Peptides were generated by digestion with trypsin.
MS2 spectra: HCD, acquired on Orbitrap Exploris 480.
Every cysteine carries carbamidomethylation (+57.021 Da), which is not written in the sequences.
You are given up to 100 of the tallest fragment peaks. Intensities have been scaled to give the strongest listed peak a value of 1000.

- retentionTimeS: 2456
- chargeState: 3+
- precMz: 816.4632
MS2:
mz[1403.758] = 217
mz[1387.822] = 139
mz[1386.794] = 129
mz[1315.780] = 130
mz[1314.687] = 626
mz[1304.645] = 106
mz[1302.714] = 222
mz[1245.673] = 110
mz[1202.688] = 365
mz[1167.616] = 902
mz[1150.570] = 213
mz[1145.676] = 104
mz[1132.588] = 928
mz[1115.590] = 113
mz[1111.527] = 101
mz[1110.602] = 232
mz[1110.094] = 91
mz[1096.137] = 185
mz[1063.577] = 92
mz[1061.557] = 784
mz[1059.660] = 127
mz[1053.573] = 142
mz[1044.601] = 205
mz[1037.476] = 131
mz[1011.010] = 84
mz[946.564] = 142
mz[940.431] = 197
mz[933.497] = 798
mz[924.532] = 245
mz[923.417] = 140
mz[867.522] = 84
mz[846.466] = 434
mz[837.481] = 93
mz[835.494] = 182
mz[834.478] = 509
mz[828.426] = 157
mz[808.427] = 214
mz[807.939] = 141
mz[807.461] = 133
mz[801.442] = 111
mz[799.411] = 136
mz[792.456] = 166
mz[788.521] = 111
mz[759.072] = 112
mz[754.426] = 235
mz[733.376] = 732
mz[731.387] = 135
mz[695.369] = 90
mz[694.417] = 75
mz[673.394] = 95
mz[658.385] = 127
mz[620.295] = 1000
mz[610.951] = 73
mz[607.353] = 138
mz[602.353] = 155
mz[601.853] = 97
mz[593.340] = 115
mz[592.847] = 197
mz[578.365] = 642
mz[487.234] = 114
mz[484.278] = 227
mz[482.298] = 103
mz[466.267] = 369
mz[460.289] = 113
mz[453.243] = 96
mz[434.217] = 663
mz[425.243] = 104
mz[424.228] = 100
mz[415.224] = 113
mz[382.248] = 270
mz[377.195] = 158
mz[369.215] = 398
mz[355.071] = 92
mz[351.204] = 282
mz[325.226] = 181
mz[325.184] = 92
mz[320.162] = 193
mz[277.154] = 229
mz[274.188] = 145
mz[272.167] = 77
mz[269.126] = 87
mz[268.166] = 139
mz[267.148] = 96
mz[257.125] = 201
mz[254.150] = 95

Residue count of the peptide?
A total of 24 residues.

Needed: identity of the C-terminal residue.
Arginine [R].

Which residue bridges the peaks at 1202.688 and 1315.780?
A residue mass of 113.084, that of leucine or isoleucine (L/I), matches the observed gap of 113.092.

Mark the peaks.
internal PGV = 254.15 | b3 = 257.13 | internal QPV = 325.18 | internal PGVP = 351.20 | internal PLTG = 369.22 | y3 = 377.20 | y7-NH3²⁺ = 415.22 | y4 = 434.22 | b5 = 453.24 | b10²⁺ = 466.27 | internal PLTGI = 482.30 | internal PVKPGV = 578.37 | b13-H2O²⁺ = 592.85 | b13-NH3²⁺ = 593.34 | b13²⁺ = 601.85 | y5 = 620.30 | b14²⁺ = 658.39 | y6 = 733.38 | b17-H2O²⁺ = 792.46 | b17²⁺ = 801.44 | y15²⁺ = 807.46 | b9 = 834.48 | y7 = 846.47 | y8 = 933.50 | b11 = 1044.60 | y9 = 1061.56 | y21²⁺ = 1096.14 | y10 = 1132.59 | b12 = 1145.68 | b13 = 1202.69 | y11 = 1245.67 | y12 = 1302.71 | b14 = 1315.78 | b15 = 1386.79 | y13 = 1403.76

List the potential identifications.
1. GAQPVKPGVPLTGIAQSLLWGMAR (0.90)

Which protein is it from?
Non-ribosomal peptide synthase/polyketide synthase (MXAN_4299, Q1D4E9), residues 2485 to 2508.

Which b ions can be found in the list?
b3, b5, b9, b10, b11, b12, b13, b14, b15 and b17.

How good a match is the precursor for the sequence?
The error is +6.5 ppm, given a calculated m/z of 816.4579.